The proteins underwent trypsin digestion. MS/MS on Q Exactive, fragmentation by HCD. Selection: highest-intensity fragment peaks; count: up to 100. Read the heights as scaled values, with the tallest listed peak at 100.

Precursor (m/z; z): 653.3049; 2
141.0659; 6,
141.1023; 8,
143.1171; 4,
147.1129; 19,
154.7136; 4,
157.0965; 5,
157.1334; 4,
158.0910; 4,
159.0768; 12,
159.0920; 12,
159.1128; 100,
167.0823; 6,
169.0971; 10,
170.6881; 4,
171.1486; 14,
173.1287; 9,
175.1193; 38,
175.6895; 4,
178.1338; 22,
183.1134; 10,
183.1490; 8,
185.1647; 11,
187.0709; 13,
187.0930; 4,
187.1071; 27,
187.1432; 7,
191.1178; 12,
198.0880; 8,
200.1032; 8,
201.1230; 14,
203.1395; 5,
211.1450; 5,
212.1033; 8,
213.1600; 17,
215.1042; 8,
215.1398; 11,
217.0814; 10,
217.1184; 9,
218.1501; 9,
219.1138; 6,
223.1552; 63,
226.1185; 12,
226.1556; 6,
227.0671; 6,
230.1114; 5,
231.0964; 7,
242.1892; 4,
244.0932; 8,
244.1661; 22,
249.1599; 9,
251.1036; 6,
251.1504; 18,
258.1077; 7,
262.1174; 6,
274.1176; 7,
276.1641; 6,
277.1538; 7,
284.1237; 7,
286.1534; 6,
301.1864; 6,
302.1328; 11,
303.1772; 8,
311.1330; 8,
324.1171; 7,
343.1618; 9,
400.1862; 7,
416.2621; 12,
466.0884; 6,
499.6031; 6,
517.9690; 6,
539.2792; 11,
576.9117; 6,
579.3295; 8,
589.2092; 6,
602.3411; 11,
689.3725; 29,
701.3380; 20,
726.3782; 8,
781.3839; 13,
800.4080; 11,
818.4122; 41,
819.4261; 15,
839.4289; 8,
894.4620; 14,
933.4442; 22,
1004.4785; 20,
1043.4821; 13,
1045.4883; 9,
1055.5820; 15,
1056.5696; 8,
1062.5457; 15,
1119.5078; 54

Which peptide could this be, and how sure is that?
SVDADESWIQR (prob. 0.99)

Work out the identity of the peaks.
ion	m/z
y1-NH3	158.0910
immonium W	159.0920
a2	159.1128
b2-H2O	169.0971
y1	175.1193
b2	187.1071
b3-H2O	284.1237
y2-NH3	286.1534
b3	302.1328
y2	303.1772
y3	416.2621
y4	602.3411
y5	689.3725
y6-H2O	800.4080
y6	818.4122
y7	933.4442
y8	1004.4785
y9	1119.5078

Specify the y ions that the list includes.
y1, y2, y3, y4, y5, y6, y7, y8 and y9.

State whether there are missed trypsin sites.
None.

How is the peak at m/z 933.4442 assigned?
The annotation at m/z 933.4442 is y7, which stands for the last 7 residues (DESWIQR), charge 1+.